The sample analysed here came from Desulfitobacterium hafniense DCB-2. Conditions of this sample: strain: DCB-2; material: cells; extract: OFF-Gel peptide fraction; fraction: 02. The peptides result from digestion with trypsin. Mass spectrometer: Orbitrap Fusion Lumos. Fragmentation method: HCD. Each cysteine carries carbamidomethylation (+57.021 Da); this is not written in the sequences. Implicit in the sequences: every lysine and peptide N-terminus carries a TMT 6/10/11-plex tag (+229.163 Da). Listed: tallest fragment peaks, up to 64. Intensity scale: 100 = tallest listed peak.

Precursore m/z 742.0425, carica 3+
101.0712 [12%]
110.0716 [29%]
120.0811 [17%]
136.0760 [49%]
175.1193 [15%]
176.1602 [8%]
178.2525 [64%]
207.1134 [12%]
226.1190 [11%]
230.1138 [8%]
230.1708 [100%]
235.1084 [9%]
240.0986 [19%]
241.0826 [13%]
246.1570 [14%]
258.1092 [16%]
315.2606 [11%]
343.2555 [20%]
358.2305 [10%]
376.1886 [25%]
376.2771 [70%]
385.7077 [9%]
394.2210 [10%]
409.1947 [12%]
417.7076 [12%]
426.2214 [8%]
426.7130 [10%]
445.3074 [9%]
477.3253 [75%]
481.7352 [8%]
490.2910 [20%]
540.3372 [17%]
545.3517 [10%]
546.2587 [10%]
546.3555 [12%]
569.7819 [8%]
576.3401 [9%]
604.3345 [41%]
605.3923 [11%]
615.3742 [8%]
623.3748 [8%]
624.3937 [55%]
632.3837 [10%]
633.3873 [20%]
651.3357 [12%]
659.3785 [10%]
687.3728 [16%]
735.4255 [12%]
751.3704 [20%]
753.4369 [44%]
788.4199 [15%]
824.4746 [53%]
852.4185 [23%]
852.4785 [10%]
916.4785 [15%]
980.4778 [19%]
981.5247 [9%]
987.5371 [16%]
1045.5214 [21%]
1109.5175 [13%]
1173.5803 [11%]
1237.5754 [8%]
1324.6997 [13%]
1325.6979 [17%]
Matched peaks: y1 +K at 376.2771, y2 +T at 477.3253, y3 +F at 624.3937, y4 +E at 753.4369, y5 +A at 824.4746, y6 +Y at 987.5371, b1 +L at 343.2555, b2 +M[Oxidation] at 490.2910, b3 +N at 604.3345, b4 +M[Oxidation] at 751.3704, b5 +T at 852.4185, b6 +Q at 980.4778, b7 +E at 1109.5175, b8 +Q at 1237.5754, y4-H2O at 735.4255, b3-CH4SO at 540.3372, b4-CH4SO at 687.3728, b5-CH4SO at 788.4199, b6-CH4SO at 916.4785, b7-CH4SO at 1045.5214, b8-CH4SO at 1173.5803, a1 at 315.2606, a3 at 576.3401, internal YA-CO at 207.1134, internal TQ at 230.1138, internal YA at 235.1084, internal QE-H2O at 240.0986, internal QE at 258.1092, imm(Q) at 101.0712, imm(F) at 120.0811, imm(Y) at 136.0760, whole tag at 230.1708
First choice: LM[Oxidation]NM[Oxidation]TQEQYAEFTK [high]
Mass error: +4.5 ppm
Share of listed intensity explained: 66%
Source protein: Transcriptional regulator, MerR family (Dhaf_1083, B8FZR9)
Protein positions: 155-168
Species: Desulfitobacterium hafniense
Precursor neutral mass: 2223.106 Da
Order not fixed by the main ion series: none